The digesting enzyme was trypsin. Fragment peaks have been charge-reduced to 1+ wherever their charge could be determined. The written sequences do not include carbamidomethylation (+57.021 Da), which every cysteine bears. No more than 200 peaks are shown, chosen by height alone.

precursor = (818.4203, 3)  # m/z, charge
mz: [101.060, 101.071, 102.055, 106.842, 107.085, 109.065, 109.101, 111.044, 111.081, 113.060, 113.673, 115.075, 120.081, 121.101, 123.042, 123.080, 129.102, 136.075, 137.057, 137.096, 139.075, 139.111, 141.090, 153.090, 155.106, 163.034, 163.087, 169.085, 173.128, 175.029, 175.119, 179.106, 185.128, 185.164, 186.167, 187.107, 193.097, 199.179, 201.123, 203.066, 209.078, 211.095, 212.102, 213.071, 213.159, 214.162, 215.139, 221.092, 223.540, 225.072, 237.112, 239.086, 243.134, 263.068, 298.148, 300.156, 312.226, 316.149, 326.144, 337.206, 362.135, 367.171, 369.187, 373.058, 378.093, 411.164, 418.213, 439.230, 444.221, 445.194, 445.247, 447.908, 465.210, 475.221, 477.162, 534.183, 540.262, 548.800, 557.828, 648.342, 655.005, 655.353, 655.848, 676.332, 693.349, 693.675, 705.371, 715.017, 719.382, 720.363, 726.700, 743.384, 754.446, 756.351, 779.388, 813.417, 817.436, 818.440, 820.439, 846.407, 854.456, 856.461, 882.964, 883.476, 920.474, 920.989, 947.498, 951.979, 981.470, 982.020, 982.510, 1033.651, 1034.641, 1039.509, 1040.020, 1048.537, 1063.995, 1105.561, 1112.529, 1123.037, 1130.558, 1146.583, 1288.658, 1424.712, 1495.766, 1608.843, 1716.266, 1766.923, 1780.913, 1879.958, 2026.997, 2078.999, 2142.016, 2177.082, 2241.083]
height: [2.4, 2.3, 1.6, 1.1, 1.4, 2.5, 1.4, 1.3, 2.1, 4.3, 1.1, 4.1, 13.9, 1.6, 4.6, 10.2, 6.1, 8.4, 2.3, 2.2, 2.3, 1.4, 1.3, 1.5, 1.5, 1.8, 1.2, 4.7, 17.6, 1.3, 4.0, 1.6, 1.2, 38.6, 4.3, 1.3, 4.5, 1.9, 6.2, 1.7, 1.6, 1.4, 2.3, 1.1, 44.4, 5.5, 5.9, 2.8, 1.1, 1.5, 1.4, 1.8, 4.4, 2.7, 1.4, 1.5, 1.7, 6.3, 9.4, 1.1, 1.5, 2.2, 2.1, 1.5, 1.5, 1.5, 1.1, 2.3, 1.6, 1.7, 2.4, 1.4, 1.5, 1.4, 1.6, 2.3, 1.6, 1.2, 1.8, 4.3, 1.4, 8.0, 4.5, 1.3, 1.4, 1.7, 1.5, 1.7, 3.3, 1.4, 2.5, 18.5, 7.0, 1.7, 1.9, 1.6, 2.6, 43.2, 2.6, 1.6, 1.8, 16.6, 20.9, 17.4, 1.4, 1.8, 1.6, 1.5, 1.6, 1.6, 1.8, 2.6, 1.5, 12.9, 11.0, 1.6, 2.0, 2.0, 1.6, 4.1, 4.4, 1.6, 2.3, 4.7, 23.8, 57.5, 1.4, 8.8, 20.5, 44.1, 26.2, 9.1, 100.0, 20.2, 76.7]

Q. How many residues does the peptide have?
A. 22 residues long.

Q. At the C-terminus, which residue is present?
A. It is arginine (R).

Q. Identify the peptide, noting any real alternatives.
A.
  VLVDM[Oxidation]DGVLADFESGLLQGFRR (prob. 99%)

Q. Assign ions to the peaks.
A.
101.071,imm. Q
102.055,imm. E
120.081,imm. F
175.119,y(1)
185.128,internal LA
185.164,a(2)
186.167,a(2)+i
213.159,b(2)
214.162,b(2)+i
263.068,internal DM[Oxidation]
300.156,internal LAD
312.226,b(3)
362.135,internal VDM[Oxidation]
378.093,internal DM[Oxidation]D
475.221,internal LVDM[Oxidation]
477.162,internal VDM[Oxidation]D
655.353,y(11)²⁺
655.848,y(11)²⁺+i
854.456,y(15)²⁺
882.964,y(16)²⁺
1112.529,y(20)-NH3²⁺
1424.712,y(12)
1495.766,y(13)
1608.843,y(14)
1879.958,y(17)
2026.997,y(18)
2142.016,y(19)
2177.082,y(20)-CH4SO
2241.083,y(20)

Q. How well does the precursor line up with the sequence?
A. By calculation the m/z is 818.4213, which means an error of -1.2 ppm.

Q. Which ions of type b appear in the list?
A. b2 and b3.

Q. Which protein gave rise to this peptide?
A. 5'(3')-deoxyribonucleotidase, cytosolic type (Nt5c, Q9JM14, Mus musculus), residues 9 to 30.

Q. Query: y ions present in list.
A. y1, y11, y12, y13, y14, y15, y16, y17, y18, y19 and y20.